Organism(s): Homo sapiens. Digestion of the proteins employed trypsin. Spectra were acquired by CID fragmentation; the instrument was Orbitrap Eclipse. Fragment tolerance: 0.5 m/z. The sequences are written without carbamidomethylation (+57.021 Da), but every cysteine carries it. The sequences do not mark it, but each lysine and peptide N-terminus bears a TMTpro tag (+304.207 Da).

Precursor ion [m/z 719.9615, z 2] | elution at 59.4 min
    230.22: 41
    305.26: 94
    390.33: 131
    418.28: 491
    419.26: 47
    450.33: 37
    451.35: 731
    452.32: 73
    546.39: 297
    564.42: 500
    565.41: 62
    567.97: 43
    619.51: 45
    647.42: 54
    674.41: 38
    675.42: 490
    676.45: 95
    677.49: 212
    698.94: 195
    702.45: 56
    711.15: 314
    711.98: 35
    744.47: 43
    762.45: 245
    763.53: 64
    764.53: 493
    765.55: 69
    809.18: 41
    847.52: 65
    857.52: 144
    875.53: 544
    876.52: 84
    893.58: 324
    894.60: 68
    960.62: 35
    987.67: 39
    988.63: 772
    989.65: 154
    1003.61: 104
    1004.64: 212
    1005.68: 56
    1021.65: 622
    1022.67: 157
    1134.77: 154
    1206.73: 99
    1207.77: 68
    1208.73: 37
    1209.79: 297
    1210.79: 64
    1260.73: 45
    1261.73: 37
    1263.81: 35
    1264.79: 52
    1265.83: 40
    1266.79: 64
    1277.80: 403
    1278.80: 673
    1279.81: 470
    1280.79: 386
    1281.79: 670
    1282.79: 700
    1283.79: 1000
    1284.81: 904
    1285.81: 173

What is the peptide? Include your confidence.
LQESLLK
Estimated probability: 90%

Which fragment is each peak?
a1 at 390.33 | b1 at 418.28 | b1 isotope at 419.26 | y1 at 451.35 | y1 isotope at 452.32 | b2 at 546.39 | y2 at 564.42 | y2 isotope at 565.41 | a3 at 647.42 | b3 at 675.42 | b3 isotope at 676.45 | y3 at 677.49 | prec-H2O++ at 711.15 | b4-H2O at 744.47 | b4 at 762.45 | b4 isotope at 763.53 | y4 at 764.53 | y4 isotope at 765.55 | a5 at 847.52 | b5-H2O at 857.52 | b5 at 875.53 | y5 at 893.58 | y5 isotope at 894.60 | a6 at 960.62 | b6 at 988.63 | b6 isotope at 989.65 | y6-H2O at 1003.61 | y6-NH3 at 1004.64 | y6-NH3 isotope at 1005.68 | y6 at 1021.65 | y6 isotope at 1022.67

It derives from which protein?
S-arrestin (SAG, P10523), residues 107 to 113 (shared; other genes: 4).

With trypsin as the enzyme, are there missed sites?
Zero.

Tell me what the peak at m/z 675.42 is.
m/z 675.42 represents b3, namely the first 3 residues (LQE), charge 1+.